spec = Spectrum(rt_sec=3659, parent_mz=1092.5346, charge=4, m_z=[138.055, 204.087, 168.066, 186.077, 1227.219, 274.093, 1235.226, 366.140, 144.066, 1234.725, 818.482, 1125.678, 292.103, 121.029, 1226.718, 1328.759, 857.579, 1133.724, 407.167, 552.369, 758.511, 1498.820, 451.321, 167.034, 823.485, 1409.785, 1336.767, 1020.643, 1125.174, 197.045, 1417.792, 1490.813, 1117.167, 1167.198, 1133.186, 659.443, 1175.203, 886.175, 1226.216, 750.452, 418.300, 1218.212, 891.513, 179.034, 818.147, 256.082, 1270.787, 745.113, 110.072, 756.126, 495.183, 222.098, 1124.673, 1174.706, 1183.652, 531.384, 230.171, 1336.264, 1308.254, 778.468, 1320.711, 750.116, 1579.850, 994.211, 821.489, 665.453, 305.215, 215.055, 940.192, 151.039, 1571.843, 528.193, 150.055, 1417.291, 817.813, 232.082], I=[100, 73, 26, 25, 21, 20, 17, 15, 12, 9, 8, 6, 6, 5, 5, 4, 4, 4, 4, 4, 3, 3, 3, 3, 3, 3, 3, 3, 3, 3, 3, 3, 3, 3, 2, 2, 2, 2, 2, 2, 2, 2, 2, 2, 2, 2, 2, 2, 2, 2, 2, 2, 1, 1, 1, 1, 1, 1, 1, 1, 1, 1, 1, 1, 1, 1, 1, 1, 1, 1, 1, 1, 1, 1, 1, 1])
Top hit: (tmtpro)-LLQVVYLHSNN(HexNAc5Hex5NeuAc1)ITK(tmtpro)
Confidence: highly likely, 90%
Not ruled out: none in contention
PTMs: a TMTpro tag on the N-terminus, an N-glycan of composition HexNAc5Hex5NeuAc1 on N11 and a TMTpro tag on K14; Formula: C172[13C]14H306N28[15N]4O85; Explained intensity: 77%; Cleavages seen: 11 of 13; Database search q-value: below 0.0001; Measured neutral mass: 4366.109 Da; Residues whose order the peaks leave open: S9-N11
Interpreted peaks:
* 110.07 = H immonium
* 138.06 = ox HexNAc fragment
* 144.07 = ox HexNAc fragment
* 168.07 = ox HexNAc-2H2O
* 186.08 = ox HexNAc-H2O
* 204.09 = ox HexNAc
* 274.09 = ox NeuAc-H2O
* 292.10 = ox NeuAc
* 305.22 = cleaved tag
* 366.14 = ox HexHexNAc
* 418.30 = b1
* 451.32 = y1
* 528.19 = ox Hex2HexNAc
* 531.38 = b2
* 552.37 = y2
* 659.44 = b3
* 665.45 = y3
* 758.51 = b4
* 818.48 = Y1+++
* 857.58 = b5
* 886.18 = Y2+++
* 891.51 = b13-H2O++
* 940.19 = Y3+++
* 994.21 = Y4+++
* 1020.64 = b6
* 1125.68 = Y0++
* 1133.72 = b7
* 1227.22 = Y1++
* 1270.79 = b8
* 1328.76 = Y2++
* 1409.79 = Y3++
* 1490.81 = Y4++
* 1571.84 = Y5++

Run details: Derived from Homo sapiens. Cleavage enzyme: trypsin. Acquired on Orbitrap Ascend with HCD.